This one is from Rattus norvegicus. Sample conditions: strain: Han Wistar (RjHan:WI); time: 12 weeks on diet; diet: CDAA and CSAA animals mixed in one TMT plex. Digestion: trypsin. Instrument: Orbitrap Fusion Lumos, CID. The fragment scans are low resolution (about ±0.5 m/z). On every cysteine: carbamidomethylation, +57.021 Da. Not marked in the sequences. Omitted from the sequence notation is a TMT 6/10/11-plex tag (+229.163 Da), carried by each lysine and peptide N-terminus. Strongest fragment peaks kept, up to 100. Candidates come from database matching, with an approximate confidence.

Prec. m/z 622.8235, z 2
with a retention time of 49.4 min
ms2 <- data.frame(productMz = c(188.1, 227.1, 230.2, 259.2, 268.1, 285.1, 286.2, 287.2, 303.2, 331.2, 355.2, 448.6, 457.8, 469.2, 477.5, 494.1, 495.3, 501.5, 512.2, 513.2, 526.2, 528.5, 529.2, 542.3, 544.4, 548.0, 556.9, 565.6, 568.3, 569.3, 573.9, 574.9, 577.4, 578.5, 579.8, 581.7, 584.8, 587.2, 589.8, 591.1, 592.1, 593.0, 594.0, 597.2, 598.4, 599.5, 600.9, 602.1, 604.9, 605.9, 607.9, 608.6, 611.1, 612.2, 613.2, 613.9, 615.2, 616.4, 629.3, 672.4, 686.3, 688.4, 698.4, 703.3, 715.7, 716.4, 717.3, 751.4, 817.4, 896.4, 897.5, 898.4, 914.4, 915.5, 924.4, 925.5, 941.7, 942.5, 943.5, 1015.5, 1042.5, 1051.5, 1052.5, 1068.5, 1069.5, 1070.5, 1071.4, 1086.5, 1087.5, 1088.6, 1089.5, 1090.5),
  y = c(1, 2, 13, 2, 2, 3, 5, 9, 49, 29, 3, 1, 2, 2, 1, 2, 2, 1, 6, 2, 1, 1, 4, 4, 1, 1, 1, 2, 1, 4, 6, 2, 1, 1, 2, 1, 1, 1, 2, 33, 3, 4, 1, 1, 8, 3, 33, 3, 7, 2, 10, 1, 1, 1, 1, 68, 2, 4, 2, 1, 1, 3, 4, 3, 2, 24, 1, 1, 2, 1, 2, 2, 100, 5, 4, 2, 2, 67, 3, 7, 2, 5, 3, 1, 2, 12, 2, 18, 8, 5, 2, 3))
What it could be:
  TPNSSPEQR (confident)
PTMs: only the fixed ones; Monoisotopic mass: 1243.6360 Da; Precursor mass error: -2.8 ppm; Bonds covered: 7 of 8; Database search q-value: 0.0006; Precursor neutral mass: 1243.632 Da; Order not fixed by the main ion series: P6-E7
Matched peaks: y8 (914.4) | prec-18^2 (613.9) | b7 (942.5) | y2 or a1 (303.2) | b1 (331.2) | b5 (716.4) | b8 (1070.5) | y5-18 (598.4) | y4-17 (512.2) | y2-17 (286.2) | y8+i (915.5) | b5-18 (698.4) | b3 (542.3) | y4 (529.2) | b7-18 (924.4) | y5 (616.4) | y5-18+i (599.5) | y2-18 (285.1) | b7+i (943.5) | y6 (703.3) | a5 (688.4) | b4 (629.3) | y7 (817.4) | y8^2 (457.8) | a8 (1042.5) | y4-17+i (513.2) | b8+i (1071.4) | b5+i (717.3)